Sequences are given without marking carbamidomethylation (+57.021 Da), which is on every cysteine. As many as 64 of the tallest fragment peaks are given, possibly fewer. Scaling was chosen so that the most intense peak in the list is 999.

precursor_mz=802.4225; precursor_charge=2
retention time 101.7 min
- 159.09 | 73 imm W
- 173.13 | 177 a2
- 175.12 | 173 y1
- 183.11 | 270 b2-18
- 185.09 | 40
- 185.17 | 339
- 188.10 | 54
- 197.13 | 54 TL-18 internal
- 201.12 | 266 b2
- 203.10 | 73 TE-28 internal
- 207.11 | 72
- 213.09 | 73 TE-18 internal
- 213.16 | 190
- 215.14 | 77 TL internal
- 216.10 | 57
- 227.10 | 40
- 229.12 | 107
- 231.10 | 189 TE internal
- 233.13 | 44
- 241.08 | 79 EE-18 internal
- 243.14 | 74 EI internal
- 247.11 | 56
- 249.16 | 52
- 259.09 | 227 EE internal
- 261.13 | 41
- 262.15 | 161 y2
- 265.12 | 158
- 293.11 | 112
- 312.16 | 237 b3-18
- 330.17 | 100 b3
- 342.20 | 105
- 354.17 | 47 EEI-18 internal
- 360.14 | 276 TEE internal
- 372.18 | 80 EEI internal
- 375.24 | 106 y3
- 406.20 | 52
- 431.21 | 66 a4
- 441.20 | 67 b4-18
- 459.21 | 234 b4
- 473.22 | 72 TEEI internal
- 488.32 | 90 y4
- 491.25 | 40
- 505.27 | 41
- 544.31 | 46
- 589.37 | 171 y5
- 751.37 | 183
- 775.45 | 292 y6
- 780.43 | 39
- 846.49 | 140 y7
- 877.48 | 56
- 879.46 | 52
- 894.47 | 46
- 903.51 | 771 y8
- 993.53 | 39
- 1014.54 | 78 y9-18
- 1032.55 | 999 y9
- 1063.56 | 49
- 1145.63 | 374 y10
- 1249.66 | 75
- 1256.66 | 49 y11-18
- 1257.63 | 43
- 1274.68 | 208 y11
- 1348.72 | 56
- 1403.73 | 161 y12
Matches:
#1 VTEEIEGAWTLISR | firm
Modifications: none; Formula: C71H114N18O24; Calculated mass: 1602.8253 Da; Bond coverage: 12 of 13; Protein: Ig-like domain-containing protein (A0A8R2LVD1); Residues: 87-100

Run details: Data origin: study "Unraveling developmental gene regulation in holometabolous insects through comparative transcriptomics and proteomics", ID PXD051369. The sample is from Bombyx mori. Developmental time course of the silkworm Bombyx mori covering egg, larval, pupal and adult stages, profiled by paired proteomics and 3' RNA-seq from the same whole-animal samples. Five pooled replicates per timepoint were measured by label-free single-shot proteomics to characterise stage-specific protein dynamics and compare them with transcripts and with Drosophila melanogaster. The protein sample was treated with trypsin for digestion. Instrument: Orbitrap Exploris 480, HCD.